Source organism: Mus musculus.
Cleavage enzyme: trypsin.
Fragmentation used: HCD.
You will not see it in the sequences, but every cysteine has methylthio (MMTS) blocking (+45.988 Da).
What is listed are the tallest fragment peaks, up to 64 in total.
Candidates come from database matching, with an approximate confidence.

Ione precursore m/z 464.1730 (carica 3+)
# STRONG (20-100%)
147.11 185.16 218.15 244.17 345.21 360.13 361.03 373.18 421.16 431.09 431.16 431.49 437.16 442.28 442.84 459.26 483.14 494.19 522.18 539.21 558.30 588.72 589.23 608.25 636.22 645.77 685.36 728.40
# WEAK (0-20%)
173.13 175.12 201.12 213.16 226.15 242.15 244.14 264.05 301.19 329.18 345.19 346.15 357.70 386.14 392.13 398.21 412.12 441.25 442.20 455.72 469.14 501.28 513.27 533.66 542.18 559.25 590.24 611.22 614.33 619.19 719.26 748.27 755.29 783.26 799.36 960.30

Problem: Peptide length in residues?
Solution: It has 11 residues.

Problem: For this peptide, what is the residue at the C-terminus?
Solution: K, that is, lysine.

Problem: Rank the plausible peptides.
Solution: RSECNM(+15.99)CNTPK
P(correct): 0.99
Runners-up: -

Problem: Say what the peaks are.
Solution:
147.11  y1+
226.15  y2-H2O+
244.14  b2+
244.17  y2+
345.19  a3+
345.21  y3+
373.18  b3+
392.13  b6++
441.25  y4-H2O+
442.84  prec-CH4SO+++
459.26  y4+
494.19  a4+
522.18  b4+
590.24  y5-H2O+
608.25  y5+
619.19  b5-NH3+
636.22  b5+
719.26  b6-CH4SO+
755.29  y6+
783.26  b6+

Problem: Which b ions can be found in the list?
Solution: b2, b3, b4, b5 and b6.